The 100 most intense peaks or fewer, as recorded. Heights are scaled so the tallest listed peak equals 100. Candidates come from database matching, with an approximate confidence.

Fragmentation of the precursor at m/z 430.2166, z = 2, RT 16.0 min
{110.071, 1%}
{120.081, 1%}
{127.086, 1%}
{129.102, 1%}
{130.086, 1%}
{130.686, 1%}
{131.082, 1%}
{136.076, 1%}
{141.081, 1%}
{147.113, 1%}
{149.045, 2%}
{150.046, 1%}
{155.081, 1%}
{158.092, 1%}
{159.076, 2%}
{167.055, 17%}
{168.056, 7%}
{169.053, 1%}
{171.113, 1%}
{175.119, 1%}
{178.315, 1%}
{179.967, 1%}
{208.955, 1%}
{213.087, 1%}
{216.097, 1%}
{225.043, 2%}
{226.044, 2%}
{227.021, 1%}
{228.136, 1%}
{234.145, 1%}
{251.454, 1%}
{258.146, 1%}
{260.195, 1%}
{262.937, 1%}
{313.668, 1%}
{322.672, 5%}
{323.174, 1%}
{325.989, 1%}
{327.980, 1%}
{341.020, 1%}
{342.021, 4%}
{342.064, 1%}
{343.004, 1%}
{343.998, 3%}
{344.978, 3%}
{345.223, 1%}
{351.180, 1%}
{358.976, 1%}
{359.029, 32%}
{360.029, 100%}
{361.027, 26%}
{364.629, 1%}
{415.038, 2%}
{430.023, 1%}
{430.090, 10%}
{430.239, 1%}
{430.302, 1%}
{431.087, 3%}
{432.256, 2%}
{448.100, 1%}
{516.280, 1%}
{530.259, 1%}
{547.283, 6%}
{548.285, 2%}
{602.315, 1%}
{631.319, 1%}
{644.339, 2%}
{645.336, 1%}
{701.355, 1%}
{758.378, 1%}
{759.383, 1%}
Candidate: TNPDERK (90%)
Formula: C34H58N12O14
Mass error: -1.0 ppm
Backbone bonds with an ion: 5 of 6
Peak annotations: 147.113 y1, 432.256 y3, 547.283 y4, 644.339 y5, 322.672 y5++, 758.378 y6, 216.097 b2, 129.102 y1-H2O, 130.086 y1-NH3, 530.259 y4-NH3, 313.668 y5-H2O++, 323.174 y5++ isotope, 548.285 y4 isotope, 759.383 y6 isotope

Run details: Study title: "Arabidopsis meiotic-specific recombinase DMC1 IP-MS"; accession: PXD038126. Sample: Arabidopsis thaliana. Anti-FLAG immunoprecipitation; reduction with DTT, acrylamide alkylation, FASP trypsin digestion; nanoLC (EASY-nLC 1200, C18) coupled to Orbitrap Fusion Lumos, HCD data-dependent MS/MS; Proteome Discoverer/Mascot search with lysine ubiquitination. Recorded for this sample: treatment: anti-FLAG immunoprecipitation. Enzymatic digestion was performed using trypsin. Recorded with HCD fragmentation (instrument: Orbitrap Fusion Lumos).